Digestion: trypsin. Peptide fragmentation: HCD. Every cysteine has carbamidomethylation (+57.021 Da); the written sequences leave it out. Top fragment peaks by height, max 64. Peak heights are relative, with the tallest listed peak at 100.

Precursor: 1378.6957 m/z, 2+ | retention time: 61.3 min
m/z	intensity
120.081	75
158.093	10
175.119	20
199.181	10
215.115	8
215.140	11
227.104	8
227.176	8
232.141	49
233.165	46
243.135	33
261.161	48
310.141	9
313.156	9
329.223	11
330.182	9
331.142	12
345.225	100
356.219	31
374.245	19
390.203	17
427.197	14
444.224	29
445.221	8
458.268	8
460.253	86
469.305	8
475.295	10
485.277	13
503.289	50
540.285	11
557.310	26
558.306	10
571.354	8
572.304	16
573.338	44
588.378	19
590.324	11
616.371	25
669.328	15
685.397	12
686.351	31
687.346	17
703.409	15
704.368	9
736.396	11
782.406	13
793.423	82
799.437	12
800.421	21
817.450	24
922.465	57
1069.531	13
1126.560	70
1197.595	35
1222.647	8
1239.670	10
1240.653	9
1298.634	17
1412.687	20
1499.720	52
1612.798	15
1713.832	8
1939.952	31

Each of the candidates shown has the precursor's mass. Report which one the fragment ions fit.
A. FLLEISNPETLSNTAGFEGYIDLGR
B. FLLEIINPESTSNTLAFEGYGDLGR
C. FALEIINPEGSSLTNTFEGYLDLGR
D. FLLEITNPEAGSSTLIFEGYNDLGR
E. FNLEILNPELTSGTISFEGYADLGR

The answer is FLLEISNPETLSNTAGFEGYIDLGR, option A.

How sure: 99%
Fragment annotation: 120.081 -> imm(F), 158.093 -> y1-17, 175.119 -> y1, 199.181 -> int. LL-28, 215.115 -> y2-17, 215.140 -> int. TL, 227.104 -> int. PE, 227.176 -> int. LL, 232.141 -> y2, 233.165 -> a2, 243.135 -> int. LE, 261.161 -> b2, 345.225 -> y3, 356.219 -> int. LLE, 374.245 -> b3, 460.253 -> y4, 469.305 -> int. LLEI, 475.295 -> a4, 485.277 -> b4-18, 503.289 -> b4, 573.338 -> y5, 588.378 -> a5, 616.371 -> b5, 685.397 -> b6-18, 703.409 -> b6, 736.396 -> y6, 793.423 -> y7, 799.437 -> b7-18, 800.421 -> b7-17, 817.450 -> b7, 922.465 -> y8, 1069.531 -> y9, 1126.560 -> y10, 1197.595 -> y11, 1239.670 -> b11-18, 1240.653 -> b11-17, 1298.634 -> y12, 1412.687 -> y13, 1499.720 -> y14, 1612.798 -> y15, 1939.952 -> y18